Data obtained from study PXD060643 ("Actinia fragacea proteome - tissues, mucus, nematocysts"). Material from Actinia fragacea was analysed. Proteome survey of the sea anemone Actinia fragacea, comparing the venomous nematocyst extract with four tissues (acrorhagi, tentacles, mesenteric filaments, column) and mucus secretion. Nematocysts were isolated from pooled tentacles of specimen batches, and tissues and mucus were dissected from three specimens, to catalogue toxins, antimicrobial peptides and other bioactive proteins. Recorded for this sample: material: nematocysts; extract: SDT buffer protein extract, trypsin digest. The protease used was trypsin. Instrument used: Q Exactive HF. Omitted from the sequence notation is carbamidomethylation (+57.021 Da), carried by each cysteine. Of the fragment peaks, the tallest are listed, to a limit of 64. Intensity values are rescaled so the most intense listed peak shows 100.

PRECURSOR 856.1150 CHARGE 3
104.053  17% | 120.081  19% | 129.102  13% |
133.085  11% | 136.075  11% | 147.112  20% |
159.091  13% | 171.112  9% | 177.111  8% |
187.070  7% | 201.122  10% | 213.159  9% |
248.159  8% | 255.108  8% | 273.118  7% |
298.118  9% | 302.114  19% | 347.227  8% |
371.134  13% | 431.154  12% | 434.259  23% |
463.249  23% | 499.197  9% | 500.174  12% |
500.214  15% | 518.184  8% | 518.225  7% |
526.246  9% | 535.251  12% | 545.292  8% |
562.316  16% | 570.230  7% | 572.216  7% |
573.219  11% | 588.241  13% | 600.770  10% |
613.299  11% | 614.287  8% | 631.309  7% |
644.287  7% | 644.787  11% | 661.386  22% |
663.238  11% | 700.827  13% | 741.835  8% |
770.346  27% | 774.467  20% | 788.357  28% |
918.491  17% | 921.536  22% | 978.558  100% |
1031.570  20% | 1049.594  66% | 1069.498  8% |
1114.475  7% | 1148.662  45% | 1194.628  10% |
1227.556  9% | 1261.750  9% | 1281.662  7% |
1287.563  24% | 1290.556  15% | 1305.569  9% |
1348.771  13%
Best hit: EGVCAASLPTTMSIVAGFLVQSSLK
Estimated confidence: 0.99
Modifications: only the fixed ones
Molecular formula: C112H188N28O36S2
Calculated monoisotopic mass: 2565.3182 Da
Share of listed intensity explained: 61%
From protein: Ubiquitin-like modifier-activating enzyme 5 (LOC116299809, A0A6P8I8J4)
Identified fragments:
104.053  17% = imm(M) | 120.081  19% = imm(F) | 129.102  13% = y1-H2O |
133.085  11% = ? | 136.075  11% = ? | 147.112  20% = y1 |
159.091  13% = ? | 171.112  9% = int VA | 177.111  8% = ? |
187.070  7% = b2 | 201.122  10% = int SL | 213.159  9% = int IV |
248.159  8% = ? | 255.108  8% = ? | 273.118  7% = ? |
298.118  9% = ? | 302.114  19% = ? | 347.227  8% = y3 |
371.134  13% = ? | 431.154  12% = ? | 434.259  23% = y4 |
463.249  23% = ? | 499.197  9% = b5-H2O | 500.174  12% = ? |
500.214  15% = ? | 518.184  8% = ? | 518.225  7% = int PTTMS |
526.246  9% = ? | 535.251  12% = ? | 545.292  8% = y5-NH3 |
562.316  16% = y5 | 570.230  7% = b6-H2O | 572.216  7% = ? |
573.219  11% = ? | 588.241  13% = b6 | 600.770  10% = ? |
613.299  11% = ? | 614.287  8% = ? | 631.309  7% = int PTTMSI |
644.287  7% = ? | 644.787  11% = ? | 661.386  22% = y6 |
663.238  11% = ? | 700.827  13% = ? | 741.835  8% = ? |
770.346  27% = b8-H2O | 774.467  20% = y7 | 788.357  28% = b8 |
918.491  17% = ? | 921.536  22% = y8 | 978.558  100% = y9 |
1031.570  20% = ? | 1049.594  66% = y10 | 1069.498  8% = b11-H2O |
1114.475  7% = ? | 1148.662  45% = y11 | 1194.628  10% = ? |
1227.556  9% = ? | 1261.750  9% = y12 | 1281.662  7% = ? |
1287.563  24% = b13-H2O | 1290.556  15% = ? | 1305.569  9% = b13 |
1348.771  13% = y13